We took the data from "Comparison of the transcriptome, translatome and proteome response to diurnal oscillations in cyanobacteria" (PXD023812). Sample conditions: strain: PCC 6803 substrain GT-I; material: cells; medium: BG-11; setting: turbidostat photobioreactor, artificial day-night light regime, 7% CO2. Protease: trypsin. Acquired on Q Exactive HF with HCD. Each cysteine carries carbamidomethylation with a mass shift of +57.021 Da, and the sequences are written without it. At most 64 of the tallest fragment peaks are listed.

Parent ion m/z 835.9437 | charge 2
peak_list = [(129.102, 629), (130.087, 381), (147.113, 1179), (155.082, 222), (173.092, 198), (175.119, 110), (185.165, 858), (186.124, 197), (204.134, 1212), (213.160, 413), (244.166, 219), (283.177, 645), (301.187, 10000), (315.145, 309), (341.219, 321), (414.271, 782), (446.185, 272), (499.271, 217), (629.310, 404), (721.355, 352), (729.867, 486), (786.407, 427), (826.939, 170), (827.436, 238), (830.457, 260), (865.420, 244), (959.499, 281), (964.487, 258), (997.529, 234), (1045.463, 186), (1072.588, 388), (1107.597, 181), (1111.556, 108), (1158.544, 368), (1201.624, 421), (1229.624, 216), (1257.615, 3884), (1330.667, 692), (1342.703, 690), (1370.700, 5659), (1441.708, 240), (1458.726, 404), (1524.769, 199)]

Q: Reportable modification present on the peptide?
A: None.

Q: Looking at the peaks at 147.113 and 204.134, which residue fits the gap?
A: Gap: 57.021 | Match: glycine (G) | Residue mass: 57.021

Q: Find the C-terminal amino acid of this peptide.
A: Lysine, K.

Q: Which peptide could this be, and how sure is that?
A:
1) VLQEELERMEIPGK [99%]

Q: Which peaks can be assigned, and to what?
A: 147.113 y1, 204.134 y2, 301.187 y3, 414.271 y4, 830.457 y7, 959.499 y8, 1072.588 y9, 1201.624 y10, 1330.667 y11, 1458.726 y12, 729.867 y12(2+), 786.407 y13(2+), 213.160 b2, 341.219 b3, 997.529 b8, 499.271 b8(2+), 1257.615 b10, 629.310 b10(2+), 1370.700 b11, 1524.769 b13, 129.102 y1-H2O, 130.087 y1-NH3, 186.124 y2-H2O, 283.177 y3-H2O, 1441.708 y12-NH3, 721.355 y12-NH3(2+), 185.165 a2, 1229.624 a10, 1342.703 a11, 826.939 prec-H2O(2+), 827.436 prec-NH3(2+), 155.082 internal PG

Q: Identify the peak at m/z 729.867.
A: Peak m/z 729.867 -> y12(2+): the last 12 residues (QEELERMEIPGK), charge 2+.